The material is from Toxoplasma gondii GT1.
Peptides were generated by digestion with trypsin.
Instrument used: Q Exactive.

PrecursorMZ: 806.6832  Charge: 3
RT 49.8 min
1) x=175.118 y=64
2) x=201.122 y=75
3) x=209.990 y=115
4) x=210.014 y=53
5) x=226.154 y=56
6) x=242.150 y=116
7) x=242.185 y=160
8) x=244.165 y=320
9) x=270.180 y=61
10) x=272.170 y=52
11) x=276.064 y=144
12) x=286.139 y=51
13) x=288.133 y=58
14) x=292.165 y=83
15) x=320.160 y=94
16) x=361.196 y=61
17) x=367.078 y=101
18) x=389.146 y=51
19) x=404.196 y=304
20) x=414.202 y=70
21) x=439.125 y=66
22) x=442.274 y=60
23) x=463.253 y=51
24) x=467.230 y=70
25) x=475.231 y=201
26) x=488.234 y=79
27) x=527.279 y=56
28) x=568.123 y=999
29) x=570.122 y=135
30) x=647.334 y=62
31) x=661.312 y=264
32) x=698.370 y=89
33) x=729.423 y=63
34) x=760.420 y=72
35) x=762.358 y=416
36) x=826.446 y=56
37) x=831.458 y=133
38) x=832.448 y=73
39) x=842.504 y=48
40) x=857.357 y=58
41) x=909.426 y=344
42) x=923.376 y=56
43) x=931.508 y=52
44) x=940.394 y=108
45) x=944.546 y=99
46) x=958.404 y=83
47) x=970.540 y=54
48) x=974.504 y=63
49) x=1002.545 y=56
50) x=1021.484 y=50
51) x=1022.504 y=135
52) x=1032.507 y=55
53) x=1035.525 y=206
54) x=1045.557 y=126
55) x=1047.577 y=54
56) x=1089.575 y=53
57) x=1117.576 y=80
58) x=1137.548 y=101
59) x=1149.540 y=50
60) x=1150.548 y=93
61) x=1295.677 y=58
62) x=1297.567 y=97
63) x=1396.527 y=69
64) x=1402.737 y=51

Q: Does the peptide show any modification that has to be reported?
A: Modified: yes (carbamidomethylation on C10 and carbamidomethylation on C17).

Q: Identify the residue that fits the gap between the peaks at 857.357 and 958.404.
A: The gap comes to 101.047. The residue that fits is threonine (T), residue mass 101.048.

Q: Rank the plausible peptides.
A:
1) LQQENDETYC[+57.0215]DLFTWAC[+57.0215]PK (confidence 99%)

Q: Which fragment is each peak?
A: y(6)+ 762.358 | y(7)+ 909.426 | y(2)+ 244.165 | y(3)+ 404.196 | y(5)+ 661.312 | y(4)+ 475.231 | y(8)+ 1022.504 | b(2)+ 242.150 | b(8)-H2O+ 940.394 | y(10)+ 1297.567 | b(8)+ 958.404 | b(11)+ 1396.527 | internal-YC[+57.0215]D 439.125 | b(7)+ 857.357 | y(2)-H2O+ 226.154 | internal-C[+57.0215]DL 389.146

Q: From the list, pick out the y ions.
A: y2, y3, y4, y5, y6, y7, y8 and y10.

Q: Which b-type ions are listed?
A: b2, b7, b8 and b11.